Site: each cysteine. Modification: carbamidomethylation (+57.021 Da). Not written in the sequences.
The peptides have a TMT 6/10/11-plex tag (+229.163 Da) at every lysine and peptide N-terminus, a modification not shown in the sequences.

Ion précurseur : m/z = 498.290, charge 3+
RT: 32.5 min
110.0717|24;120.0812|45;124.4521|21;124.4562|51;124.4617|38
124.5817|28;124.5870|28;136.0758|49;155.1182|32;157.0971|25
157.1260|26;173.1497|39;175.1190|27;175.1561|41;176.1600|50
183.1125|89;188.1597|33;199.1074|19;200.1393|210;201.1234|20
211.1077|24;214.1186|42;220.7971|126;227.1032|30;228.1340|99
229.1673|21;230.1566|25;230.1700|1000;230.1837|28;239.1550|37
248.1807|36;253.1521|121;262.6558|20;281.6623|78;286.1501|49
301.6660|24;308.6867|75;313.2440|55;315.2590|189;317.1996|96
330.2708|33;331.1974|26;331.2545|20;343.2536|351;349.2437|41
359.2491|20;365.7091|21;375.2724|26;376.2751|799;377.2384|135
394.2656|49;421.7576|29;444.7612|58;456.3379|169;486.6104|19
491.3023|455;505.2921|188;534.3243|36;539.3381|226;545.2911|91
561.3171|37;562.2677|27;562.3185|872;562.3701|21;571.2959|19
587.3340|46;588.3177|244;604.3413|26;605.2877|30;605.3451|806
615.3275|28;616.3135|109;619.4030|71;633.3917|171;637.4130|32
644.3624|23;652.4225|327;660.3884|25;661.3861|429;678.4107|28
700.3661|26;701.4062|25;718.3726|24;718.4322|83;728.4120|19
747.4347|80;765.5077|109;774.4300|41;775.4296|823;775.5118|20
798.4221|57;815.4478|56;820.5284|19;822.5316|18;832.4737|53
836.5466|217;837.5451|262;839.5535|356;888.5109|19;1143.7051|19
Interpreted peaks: y1 +K = 376.2751; y2 +D = 491.3023; y3 +N = 605.3451; y4 +I = 718.4322; y5 +N = 832.4737; b1 +F = 377.2384; b2 +Q = 505.2921; b3 +G = 562.3185; b4 +V = 661.3861; b5 +N = 775.4296; b6 +I = 888.5109; y1-NH3 = 359.2491; y3-H2O = 587.3340; y3-NH3 = 588.3177; y4-NH3 = 701.4062; y5-NH3 = 815.4478; b3-NH3 = 545.2911; b4-NH3 = 644.3624; a1 = 349.2437; a3 = 534.3243; a4 = 633.3917; a5 = 747.4347; internal GV = 157.0971; internal NI-CO = 200.1393; internal VN = 214.1186; internal NI = 228.1340; imm F = 120.0812; tag ion = 230.1700
Putative IDs:
1. FQGVNINDK (99%)
Monoisotopic mass: 1491.8451 Da; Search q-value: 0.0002; Protein: DNA-directed RNA polymerase subunit beta' (rpoC, A0A6P1ZI03); Taxon: Oceanidesulfovibrio marinus; Precursor neutral mass: 1491.848 Da

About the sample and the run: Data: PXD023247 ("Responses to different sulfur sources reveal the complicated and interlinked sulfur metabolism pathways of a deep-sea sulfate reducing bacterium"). The sample comes from Oceanidesulfovibrio marinus. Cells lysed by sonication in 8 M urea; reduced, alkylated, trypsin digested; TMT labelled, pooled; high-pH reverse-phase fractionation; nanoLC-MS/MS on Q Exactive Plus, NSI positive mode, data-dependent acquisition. Experimental condition: run type: fraction series; strain: CS1; material: cells. Digestion: trypsin. These are HCD spectra acquired on Q Exactive Plus.